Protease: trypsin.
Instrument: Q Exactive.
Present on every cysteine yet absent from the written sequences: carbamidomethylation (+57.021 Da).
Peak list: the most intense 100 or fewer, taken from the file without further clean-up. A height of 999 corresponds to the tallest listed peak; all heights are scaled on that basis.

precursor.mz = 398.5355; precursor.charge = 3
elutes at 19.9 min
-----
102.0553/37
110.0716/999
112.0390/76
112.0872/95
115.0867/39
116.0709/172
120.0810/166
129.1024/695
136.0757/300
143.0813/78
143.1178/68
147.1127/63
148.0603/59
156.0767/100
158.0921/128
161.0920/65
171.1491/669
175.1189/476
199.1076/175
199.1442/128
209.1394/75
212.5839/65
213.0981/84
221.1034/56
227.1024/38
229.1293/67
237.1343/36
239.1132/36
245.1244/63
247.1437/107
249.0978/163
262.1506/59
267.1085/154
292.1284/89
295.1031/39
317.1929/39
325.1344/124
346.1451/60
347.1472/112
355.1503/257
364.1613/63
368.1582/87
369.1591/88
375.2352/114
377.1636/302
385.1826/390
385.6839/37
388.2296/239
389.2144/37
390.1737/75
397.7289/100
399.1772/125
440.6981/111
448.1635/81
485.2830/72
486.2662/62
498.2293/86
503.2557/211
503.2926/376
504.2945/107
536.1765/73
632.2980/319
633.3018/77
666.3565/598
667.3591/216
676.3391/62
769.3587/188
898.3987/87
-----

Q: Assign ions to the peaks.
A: 110.0716 = imm. H, 171.1491 = a2, 175.1189 = y1, 385.1826 = y7 2+, 632.2980 = y6, 388.2296 = y4, 503.2557 = y5, 769.3587 = y7, 199.1076 = internal PE-CO, 249.0978 = internal EH-H2O, 267.1085 = internal EH, 158.0921 = y1-NH3, 199.1442 = b2, 440.6981 = y8-H2O 2+, 112.0872 = imm. R-NH3, 898.3987 = y8, 498.2293 = y9 2+, 143.0813 = internal AA, 633.3018 = y6 13C, 229.1293 = y2-NH3, 364.1613 = internal PEH, 115.0867 = internal AA-CO, 317.1929 = y3, 227.1024 = internal PE, 102.0553 = imm. E, 385.6839 = y7 2+ 13C, 239.1132 = internal EH-CO

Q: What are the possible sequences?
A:
#1 VVPEHEDAAAR: 99%

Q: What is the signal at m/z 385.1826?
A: The signal at m/z 385.1826 is annotated y7 2+: the last 7 residues (HEDAAAR), charge 2+.

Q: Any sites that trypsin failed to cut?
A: The peptide contains none.